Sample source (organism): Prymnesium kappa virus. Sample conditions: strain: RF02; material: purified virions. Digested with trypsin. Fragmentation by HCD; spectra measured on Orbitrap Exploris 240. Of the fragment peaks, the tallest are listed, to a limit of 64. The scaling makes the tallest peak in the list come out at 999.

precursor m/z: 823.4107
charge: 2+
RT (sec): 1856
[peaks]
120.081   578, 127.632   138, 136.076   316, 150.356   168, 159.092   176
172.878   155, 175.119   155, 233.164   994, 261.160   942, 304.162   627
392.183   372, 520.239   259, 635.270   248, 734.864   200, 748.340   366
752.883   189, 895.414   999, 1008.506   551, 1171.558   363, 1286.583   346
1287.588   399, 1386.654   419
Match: LFVDYIFLDTDER (prob. 0.99)
Elemental formula: C77H112N16O24 | Monoisotopic mass: 1644.8035 Da | Error: +2.0 ppm | Matched intensity: 84% | Bonds covered: 10 of 12 | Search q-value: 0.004 | Precursor neutral mass: 1644.807 Da | Peptide ends: one end was not made by the enzyme | Order not shown by the fragments: L1-F2, T10-D11
Fragment ions: imm(F) 120.081 | imm(Y) 136.076 | y1 175.119 | a2 233.164 | b2 261.160 | y2 304.162 | internal DYI 392.183 | y4 520.239 | y5 635.270 | y6 748.340 | y7 895.414 | y8 1008.506 | y9 1171.558 | y10 1286.583 | y10 isotope 1287.588